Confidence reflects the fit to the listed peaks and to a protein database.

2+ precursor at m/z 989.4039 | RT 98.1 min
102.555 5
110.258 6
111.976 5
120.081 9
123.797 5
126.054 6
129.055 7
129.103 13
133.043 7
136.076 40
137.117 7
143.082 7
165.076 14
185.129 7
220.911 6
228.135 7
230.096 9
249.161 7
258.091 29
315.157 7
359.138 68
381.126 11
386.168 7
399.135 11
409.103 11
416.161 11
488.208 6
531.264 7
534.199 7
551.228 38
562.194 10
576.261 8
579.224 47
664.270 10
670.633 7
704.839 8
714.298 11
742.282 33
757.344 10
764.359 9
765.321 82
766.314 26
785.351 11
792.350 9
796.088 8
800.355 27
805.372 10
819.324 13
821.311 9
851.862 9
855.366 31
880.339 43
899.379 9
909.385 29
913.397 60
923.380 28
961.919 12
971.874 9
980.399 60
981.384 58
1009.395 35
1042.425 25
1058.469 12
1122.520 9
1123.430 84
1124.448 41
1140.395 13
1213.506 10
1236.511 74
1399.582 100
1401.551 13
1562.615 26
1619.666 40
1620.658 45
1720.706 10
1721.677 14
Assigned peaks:
409.103 → y3 +C[Carbamidomethyl]DD
664.270 → y5 +RV
765.321 → y6 +T
880.339 → y7 +D
1009.395 → y8 +E
1123.430 → y9 +N
1236.511 → y10 +L
1399.582 → y11 +Y
1619.666 → y13 +GY
1720.706 → y14 +T
909.385 → y15 2+ +P
258.091 → b2 +C[Carbamidomethyl]P
359.138 → b3 +T
416.161 → b4 +G
579.224 → b5 +Y
742.282 → b6 +Y
855.366 → b7 +L
785.351 → b13 2+
851.862 → y14-H2O 2+
133.043 → a1
230.096 → a2
551.228 → a5
980.399 → prec-H2O 2+
228.135 → internal-LN
136.076 → immonium Y
1620.658 → y13 iso1
Likeliest peptide: C[Carbamidomethyl]PTGYYLNEDTRVC[Carbamidomethyl]DD
Est. probability: 0.99
Mods: carbamidomethylation on C1 and carbamidomethylation on C14 | Calculated mass: 1976.7880 Da | Precursor mass error: +2.6 ppm | Backbone bonds with an ion: 12 of 15 | Protein: Fibrillin-1 (FBN1, P35555) | Position in protein: 1633-1648 | Species: Homo sapiens | Observed mass: 1976.793 Da

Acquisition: The analysed material came from Homo sapiens. Sample details: material: FFPE prostate tissue; extract: whole cell protein extract; method: super-SILAC spike-in, SAX fractionation, Q Exactive. Fragmented using HCD.